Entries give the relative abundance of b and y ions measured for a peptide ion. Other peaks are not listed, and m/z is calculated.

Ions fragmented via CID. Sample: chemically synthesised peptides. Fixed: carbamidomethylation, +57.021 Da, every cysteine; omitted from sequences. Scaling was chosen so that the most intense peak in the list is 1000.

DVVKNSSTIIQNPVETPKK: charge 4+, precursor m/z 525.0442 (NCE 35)
<pre>
- [158.441]=2 y4+++
- [201.455]=72 y5+++
- [215.103]=167 b2
- [234.478]=8 y6+++
- [237.158]=13 y4++
- [275.208]=17 y2
- [301.679]=14 y5++
- [314.171]=37 b3
- [322.174]=20 b6++
- [347.529]=47 y9+++
- [351.213]=16 y6++
- [365.690]=79 b7++
- [372.261]=30 y3
- [385.224]=258 y10+++
- [399.740]=68 y7++
- [416.214]=75 b8++
- [422.919]=406 y11+++
- [442.266]=41 b4
- [456.601]=391 y12+++
- [456.761]=391 y8++
- [472.756]=207 b9++
- [473.308]=147 y4
- [485.612]=98 y13+++
- [514.623]=155 y14+++
- [529.298]=74 b10++
- [552.637]=73 y15+++
- [556.309]=38 b5
- [577.332]=1000 y10++
- [593.327]=144 b11++
- [595.335]=231 y16+++
- [602.351]=232 y5
- [633.874]=415 y11++
- [643.341]=123 b6
- [650.349]=81 b12++
- [651.021]=113 b18+++
- [661.381]=97 y18+++
- [684.398]=656 y12++
- [701.419]=75 y6
- [727.914]=37 y13++
- [730.373]=156 b7
- [748.409]=21 b14++
- [771.430]=19 y14++
- [798.472]=54 y7
- [812.931]=14 b15++
- [828.452]=20 y15++
- [831.421]=213 b8
- [863.455]=13 b16++
- [892.499]=9 y16++
- [911.981]=17 b17++
- [912.515]=14 y8
- [944.505]=121 b9
- [991.568]=2 y18++
- [1040.573]=4 y9
- [1057.589]=9 b10
- [1153.658]=1 y10
- [1185.647]=1 b11
- [1266.742]=1 y11
- [1299.690]=1 b12
</pre>

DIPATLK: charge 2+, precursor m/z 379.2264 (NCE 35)
<pre>
- [147.113]=1 y1
- [216.644]=1 y4++
- [229.118]=351 b2
- [260.197]=1 y2
- [265.171]=93 y5++
- [321.713]=2 y6++
- [326.171]=2 b3
- [361.245]=3 y3
- [397.208]=1 b4
- [432.282]=5 y4
- [498.256]=1 b5
- [529.334]=1000 y5
- [611.340]=1 b6
</pre>

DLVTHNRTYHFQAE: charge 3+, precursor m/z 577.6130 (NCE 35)
<pre>
- [219.098]=111 y2
- [229.118]=160 b2
- [316.145]=10 y5++
- [328.187]=37 b3
- [347.156]=44 y3
- [429.234]=57 b4
- [448.201]=10 y7++
- [469.246]=32 b8++
- [494.225]=45 y4
- [526.251]=30 y8++
- [550.778]=48 b9++
- [566.293]=231 b5
- [583.273]=15 y9++
- [619.307]=297 b10++
- [631.283]=29 y5
- [651.802]=179 y10++
- [680.336]=52 b6
- [692.841]=344 b11++
- [702.326]=626 y11++
- [751.860]=1000 y12++
- [756.871]=948 b12++
- [792.389]=696 b13++
- [794.347]=24 y6
- [808.402]=36 y13++
- [836.437]=5 b7
- [895.394]=23 y7
- [937.485]=7 b8
- [1100.548]=17 b9
- [1237.607]=3 b10
- [1384.676]=1 b11
</pre>

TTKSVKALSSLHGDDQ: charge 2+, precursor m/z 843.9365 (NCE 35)
<pre>
- [262.103]=11 y2
- [331.198]=13 b3
- [377.130]=2 y3
- [415.261]=2 b8++
- [418.230]=23 b4
- [434.152]=30 y4
- [486.225]=4 y9++
- [502.293]=4 b10++
- [517.298]=62 b5
- [558.835]=4 b11++
- [571.211]=198 y5
- [627.364]=139 b12++
- [635.325]=7 y12++
- [645.393]=56 b6
- [655.875]=30 b13++
- [678.841]=46 y13++
- [684.295]=55 y6
- [713.388]=167 b14++
- [716.430]=68 b7
- [742.889]=146 y14++
- [770.902]=1000 b15++
- [771.327]=1000 y7
- [793.413]=19 y15++
- [829.514]=97 b8
- [858.359]=134 y8
- [916.546]=64 b9
- [971.443]=87 y9
- [1003.578]=28 b10
- [1042.480]=214 y10
- [1116.662]=136 b11
- [1170.575]=161 y11
- [1253.721]=112 b12
- [1269.643]=58 y12
- [1310.743]=9 b13
- [1356.675]=95 y13
- [1425.770]=9 b14
- [1484.770]=7 y14
- [1540.797]=3 b15
</pre>